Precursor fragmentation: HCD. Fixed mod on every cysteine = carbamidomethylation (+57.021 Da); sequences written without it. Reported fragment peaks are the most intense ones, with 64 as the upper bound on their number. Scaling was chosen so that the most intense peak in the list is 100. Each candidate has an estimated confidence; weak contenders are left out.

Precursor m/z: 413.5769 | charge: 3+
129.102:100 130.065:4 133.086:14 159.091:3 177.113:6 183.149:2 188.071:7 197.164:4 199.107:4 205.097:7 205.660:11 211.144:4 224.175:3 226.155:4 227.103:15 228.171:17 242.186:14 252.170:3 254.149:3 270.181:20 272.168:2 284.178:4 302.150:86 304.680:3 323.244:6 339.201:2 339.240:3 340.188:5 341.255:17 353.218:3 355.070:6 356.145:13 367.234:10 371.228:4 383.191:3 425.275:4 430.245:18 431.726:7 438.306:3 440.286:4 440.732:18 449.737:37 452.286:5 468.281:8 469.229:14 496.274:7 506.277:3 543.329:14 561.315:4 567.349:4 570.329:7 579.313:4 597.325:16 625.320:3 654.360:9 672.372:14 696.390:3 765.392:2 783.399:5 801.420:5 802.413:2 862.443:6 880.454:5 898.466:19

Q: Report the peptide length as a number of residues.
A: The peptide has 10 residues.

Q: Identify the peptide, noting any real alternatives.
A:
#1 VKIPEELKPW	99%

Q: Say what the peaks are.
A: {"205.097": "y1", "302.150": "y2", "430.245": "y3", "543.329": "y4", "272.168": "y4^2+", "672.372": "y5", "801.420": "y6", "898.466": "y7", "449.737": "y7^2+", "506.277": "y8^2+", "570.329": "y9^2+", "228.171": "b2", "341.255": "b3", "438.306": "b4", "567.349": "b5", "284.178": "b5^2+", "696.390": "b6", "654.360": "y5-H2O", "783.399": "y6-H2O", "880.454": "y7-H2O", "440.732": "y7-H2O^2+", "211.144": "b2-NH3", "323.244": "b3-H2O", "340.188": "b6-NH3^2+", "199.107": "internal PE-CO", "226.155": "internal KP", "227.103": "internal PE", "242.186": "internal KI", "339.240": "internal KIP", "353.218": "internal ELK-H2O", "356.145": "internal PEE", "371.228": "internal ELK", "468.281": "internal KIPE", "469.229": "internal IPEE", "597.325": "internal PEELK", "159.091": "Imm-W"}

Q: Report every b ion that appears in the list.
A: b2, b3, b4, b5 and b6.